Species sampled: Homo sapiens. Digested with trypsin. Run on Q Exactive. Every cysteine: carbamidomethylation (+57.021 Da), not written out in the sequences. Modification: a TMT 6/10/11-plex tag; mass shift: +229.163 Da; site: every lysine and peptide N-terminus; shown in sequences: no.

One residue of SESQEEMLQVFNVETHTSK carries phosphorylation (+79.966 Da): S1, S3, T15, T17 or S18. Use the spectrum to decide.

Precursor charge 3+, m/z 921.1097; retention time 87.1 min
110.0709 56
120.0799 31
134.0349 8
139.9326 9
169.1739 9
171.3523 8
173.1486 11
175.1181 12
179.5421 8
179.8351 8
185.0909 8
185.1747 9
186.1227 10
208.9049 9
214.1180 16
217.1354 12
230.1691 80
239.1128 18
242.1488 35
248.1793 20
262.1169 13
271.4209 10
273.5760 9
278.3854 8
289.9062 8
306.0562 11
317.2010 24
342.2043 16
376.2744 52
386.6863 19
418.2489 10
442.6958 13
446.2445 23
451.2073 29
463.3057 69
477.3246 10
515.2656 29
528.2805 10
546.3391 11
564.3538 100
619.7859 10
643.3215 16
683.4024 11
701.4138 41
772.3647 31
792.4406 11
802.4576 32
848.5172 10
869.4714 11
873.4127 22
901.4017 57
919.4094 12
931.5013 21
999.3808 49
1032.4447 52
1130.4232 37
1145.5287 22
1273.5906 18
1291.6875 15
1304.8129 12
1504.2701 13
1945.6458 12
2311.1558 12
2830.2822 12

Looking at b1 at 317.2010 and b2 at 446.2445, the match is with S3, not with S1. For y5 at 802.4576, b6 at 999.3808 and b7 at 1130.4232, S3 gives a match and placement on T15 gives none. The ion evidence from y3 at 564.3538, y4 at 701.4138 and b6 at 999.3808 matches a modified S3 and not a modification on T17. Answer: S3 (SES[+79.9663]QEEMLQVFNVETHTSK).

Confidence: 99%
Interpreted peaks: imm H at 110.0709; imm F at 120.0799; internal-NV-CO at 186.1227; internal-NV at 214.1180; whole tag at 230.1691; internal-TH at 239.1128; internal-LQ at 242.1488; internal-FN at 262.1169; b1 at 317.2010; y4-H2O^2 at 342.2043; y1 at 376.2744; a2 at 418.2489; b2 at 446.2445; y2 at 463.3057; b3-H3PO4 at 515.2656; y3-H2O at 546.3391; y3 at 564.3538; b4-H3PO4 at 643.3215; y4-H2O at 683.4024; y4 at 701.4138; b5-H3PO4 at 772.3647; y5 at 802.4576; b6-H3PO4 at 901.4017; y6 at 931.5013; b6 at 999.3808; b7-H3PO4 at 1032.4447; b7 at 1130.4232; b8-H3PO4 at 1145.5287; b9-H3PO4 at 1273.5906; y9 at 1291.6875